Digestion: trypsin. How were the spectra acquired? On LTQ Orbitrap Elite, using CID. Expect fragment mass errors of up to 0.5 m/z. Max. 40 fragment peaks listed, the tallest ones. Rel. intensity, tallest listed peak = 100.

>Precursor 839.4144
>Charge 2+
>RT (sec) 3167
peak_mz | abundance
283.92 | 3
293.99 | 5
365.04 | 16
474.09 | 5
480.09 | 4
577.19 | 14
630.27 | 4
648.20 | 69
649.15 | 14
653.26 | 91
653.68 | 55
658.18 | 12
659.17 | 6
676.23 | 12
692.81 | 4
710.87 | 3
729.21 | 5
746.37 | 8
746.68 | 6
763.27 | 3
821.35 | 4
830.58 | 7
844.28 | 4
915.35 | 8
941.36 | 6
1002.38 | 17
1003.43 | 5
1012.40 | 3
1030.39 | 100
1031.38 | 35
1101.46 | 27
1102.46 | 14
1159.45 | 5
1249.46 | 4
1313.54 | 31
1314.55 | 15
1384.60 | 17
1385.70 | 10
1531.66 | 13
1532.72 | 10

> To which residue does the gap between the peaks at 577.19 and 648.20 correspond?
The residue mass of alanine (A) is 71.04, which matches the gap of 71.01.

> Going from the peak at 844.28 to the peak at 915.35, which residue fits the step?
The gap amounts to 71.07; the matching residue is alanine (A) at residue mass 71.04.

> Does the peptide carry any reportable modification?
No, there is none to report.

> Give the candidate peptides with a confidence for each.
1. SVADFRPAADAPDAFK: confident, 99%

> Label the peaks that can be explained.
1030.39 b10, 653.26 y12^2+, 648.20 y6, 1031.38 b10 13C, 1313.54 b13, 1101.46 b11, 1384.60 b14, 1002.38 y10, 365.04 y3, 1314.55 b13 13C, 649.15 y6 13C, 577.19 y5, 1102.46 b11 13C, 1531.66 b15, 676.23 b6, 658.18 b6-H2O, 1532.72 b15 13C, 1385.70 b14 13C, 746.37 y14^2+, 915.35 b9, 293.99 y2, 1003.43 y10 13C, 692.81 b14^2+, 630.27 y6-H2O, 480.09 y4, 844.28 b8, 710.87 y13^2+, 1012.40 b10-H2O, 763.27 y7

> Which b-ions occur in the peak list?
b6, b8, b9, b10, b11, b13, b14 and b15.